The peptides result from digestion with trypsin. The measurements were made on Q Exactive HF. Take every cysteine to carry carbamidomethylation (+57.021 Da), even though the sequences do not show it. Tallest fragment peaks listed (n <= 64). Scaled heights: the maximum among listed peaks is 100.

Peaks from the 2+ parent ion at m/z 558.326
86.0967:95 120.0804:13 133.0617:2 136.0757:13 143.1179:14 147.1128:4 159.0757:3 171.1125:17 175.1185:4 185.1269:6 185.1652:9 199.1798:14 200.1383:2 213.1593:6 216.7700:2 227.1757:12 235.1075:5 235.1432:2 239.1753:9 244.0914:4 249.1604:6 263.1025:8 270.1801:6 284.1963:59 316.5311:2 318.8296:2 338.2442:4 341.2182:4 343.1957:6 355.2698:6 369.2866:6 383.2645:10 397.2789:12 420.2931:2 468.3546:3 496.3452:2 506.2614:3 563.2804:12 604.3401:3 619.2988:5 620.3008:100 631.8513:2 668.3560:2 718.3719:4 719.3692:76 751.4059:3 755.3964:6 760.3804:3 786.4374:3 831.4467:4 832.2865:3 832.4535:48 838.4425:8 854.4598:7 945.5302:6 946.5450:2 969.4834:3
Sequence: AVIVLTQSER
Posterior probability: 95%
Next best: none close
Explained intensity: 57%
Bond coverage: 5 of 9
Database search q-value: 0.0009
Observed mass: 1114.637 Da
Order not shown by the fragments: A1-V2, T6-E9
Annotation: {"y(1)": 175.1185, "y(5)": 620.3008, "y(7)": 832.4535, "y(8)": 945.5302, "b(2)": 171.1125, "b(3)": 284.1963, "b(4)": 383.2645, "b(5)": 496.3452, "a(2)": 143.1179, "a(4)": 355.2698, "a(5)": 468.3546, "int VI-CO": 185.1652, "int VI": 213.1593, "int LTQ": 343.1957, "imm(L/I)": 86.0967}